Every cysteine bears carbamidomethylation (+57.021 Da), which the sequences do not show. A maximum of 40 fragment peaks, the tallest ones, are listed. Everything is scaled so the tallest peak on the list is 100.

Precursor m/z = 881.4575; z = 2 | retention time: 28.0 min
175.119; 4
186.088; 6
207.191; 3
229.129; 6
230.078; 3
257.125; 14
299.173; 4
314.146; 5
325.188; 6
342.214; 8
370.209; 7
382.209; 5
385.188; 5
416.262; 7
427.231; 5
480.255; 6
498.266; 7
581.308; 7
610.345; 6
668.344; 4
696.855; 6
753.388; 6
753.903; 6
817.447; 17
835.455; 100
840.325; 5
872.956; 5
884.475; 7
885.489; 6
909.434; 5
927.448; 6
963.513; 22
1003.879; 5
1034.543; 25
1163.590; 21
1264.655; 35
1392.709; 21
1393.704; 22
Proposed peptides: {"AGGALGATEAQPQGHLQR": "99%"}
Modifications: none
Intensity explained: 83%
Bond coverage: 12 of 17
Protein match: Class A basic helix-loop-helix protein 15 (BHLHA15, Q7RTS1)
Protein positions: 160-177
Order taken from the database: A1-G3, P12-Q13, G14-H15, L16-Q17
Fragment matches:
175.119; 4 <y1>
186.088; 6 <b3>
207.191; 3 <?>
229.129; 6 <a4>
230.078; 3 <?>
257.125; 14 <b4>
299.173; 4 <int GGAL>
314.146; 5 <?>
325.188; 6 <?>
342.214; 8 <a5>
370.209; 7 <b5>
382.209; 5 <?>
385.188; 5 <?>
416.262; 7 <y3>
427.231; 5 <b6>
480.255; 6 <b7-H2O>
498.266; 7 <b7>
581.308; 7 <b8-H2O>
610.345; 6 <y5>
668.344; 4 <y12^2>
696.855; 6 <y13^2>
753.388; 6 <y14^2>
753.903; 6 <?>
817.447; 17 <?>
835.455; 100 <y7>
840.325; 5 <?>
872.956; 5 <?>
884.475; 7 <?>
885.489; 6 <?>
909.434; 5 <b11-H2O>
927.448; 6 <b11>
963.513; 22 <y8>
1003.879; 5 <?>
1034.543; 25 <y9>
1163.590; 21 <y10>
1264.655; 35 <y11>
1392.709; 21 <y13>
1393.704; 22 <y13+i>

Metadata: The sample under study is from Homo sapiens. The method of fragmentation was HCD.